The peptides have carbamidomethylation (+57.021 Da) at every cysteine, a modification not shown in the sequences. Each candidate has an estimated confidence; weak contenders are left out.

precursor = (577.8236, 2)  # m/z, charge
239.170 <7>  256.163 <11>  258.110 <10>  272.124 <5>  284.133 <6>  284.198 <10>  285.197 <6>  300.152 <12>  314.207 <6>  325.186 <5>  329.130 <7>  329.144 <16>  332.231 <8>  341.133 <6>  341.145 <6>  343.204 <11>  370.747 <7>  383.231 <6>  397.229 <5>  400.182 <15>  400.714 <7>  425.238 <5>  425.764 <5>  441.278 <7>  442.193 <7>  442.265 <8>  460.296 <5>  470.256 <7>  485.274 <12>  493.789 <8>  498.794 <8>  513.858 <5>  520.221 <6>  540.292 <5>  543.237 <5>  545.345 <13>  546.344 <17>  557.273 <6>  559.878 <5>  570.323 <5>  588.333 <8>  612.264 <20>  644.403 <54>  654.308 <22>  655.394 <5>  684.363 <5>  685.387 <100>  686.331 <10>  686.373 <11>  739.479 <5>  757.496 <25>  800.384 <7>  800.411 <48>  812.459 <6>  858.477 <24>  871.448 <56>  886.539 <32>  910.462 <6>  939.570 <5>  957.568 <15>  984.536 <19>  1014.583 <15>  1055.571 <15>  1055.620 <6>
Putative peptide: VALADPEQALK
Assignment confidence: firm, 99%
Not ruled out: nothing close
Mods: none
Matched intensity: 40%
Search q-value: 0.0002
Source protein: AraC-family transcriptional regulator (CCNA_01744, A0A0H3CA73)
Species: Caulobacter vibrioides
Measured neutral mass: 1153.633 Da
Annotation:
m/z 256.163: internal-ALA
m/z 284.198: b3
m/z 314.207: y3-NH3
m/z 329.144: internal-EQA
m/z 343.204: y6++
m/z 400.714: y7++
m/z 441.278: y4-H2O
m/z 442.265: y4-NH3
m/z 470.256: b5
m/z 570.323: y5-H2O
m/z 588.333: y5
m/z 685.387: y6
m/z 800.411: y7
m/z 871.448: y8
m/z 984.536: y9
m/z 1055.571: y10

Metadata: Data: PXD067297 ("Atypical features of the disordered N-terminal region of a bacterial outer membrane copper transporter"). The sample comes from Caulobacter vibrioides NA1000. Sample details: strain: NA1000; medium: PYE. Proteolytic enzyme: trypsin. Acquired on timsTOF Pro.